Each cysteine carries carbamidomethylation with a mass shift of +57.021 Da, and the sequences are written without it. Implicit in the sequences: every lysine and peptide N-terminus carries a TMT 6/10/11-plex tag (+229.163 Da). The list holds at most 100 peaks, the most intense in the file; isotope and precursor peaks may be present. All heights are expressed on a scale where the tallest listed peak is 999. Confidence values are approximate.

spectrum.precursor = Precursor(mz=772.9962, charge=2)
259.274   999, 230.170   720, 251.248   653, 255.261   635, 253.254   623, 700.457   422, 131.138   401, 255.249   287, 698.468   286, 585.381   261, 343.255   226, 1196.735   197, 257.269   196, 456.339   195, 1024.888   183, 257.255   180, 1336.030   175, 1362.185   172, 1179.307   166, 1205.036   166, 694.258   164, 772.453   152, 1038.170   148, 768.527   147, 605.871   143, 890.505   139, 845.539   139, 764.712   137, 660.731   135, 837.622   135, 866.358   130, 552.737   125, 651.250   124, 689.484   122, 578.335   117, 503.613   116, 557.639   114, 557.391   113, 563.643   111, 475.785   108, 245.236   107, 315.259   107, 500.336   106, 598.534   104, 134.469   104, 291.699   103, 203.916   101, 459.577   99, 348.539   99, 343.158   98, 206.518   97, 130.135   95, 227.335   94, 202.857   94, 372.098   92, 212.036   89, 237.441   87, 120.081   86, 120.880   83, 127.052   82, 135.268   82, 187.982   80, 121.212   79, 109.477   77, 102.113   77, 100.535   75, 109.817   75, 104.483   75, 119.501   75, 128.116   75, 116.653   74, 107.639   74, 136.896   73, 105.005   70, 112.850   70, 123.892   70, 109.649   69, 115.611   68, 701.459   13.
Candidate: LLELFPLNK
Match probability: 95%
Modified residues: only the fixed ones
Formula: C69[13C]8H127N13[15N]2O17
Theoretical neutral mass: 1543.9743 Da
Explained intensity: 23%
Bonds covered: 5 of 8
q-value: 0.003
Protein's organism: Mytilus galloprovincialis
Fragment matches: {"700.46": "y4", "343.26": "b1", "456.34": "b2", "585.38": "b3", "698.47": "b4", "845.54": "b5", "315.26": "a1", "557.39": "a3", "120.08": "immonium F", "230.17": "tag ion", "130.14": "tag reporter", "131.14": "tag reporter", "701.46": "y4 iso1"}

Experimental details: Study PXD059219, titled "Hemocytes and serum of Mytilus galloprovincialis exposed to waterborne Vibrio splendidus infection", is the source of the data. The sample was obtained from Mytilus galloprovincialis. The sample: run type: fraction series; material: hemocytes; tmt mix: 5 control and 5 Vibrio splendidus infected pools; fraction: high pH fraction 8. The protease here was trypsin. Acquired on LTQ Orbitrap Elite.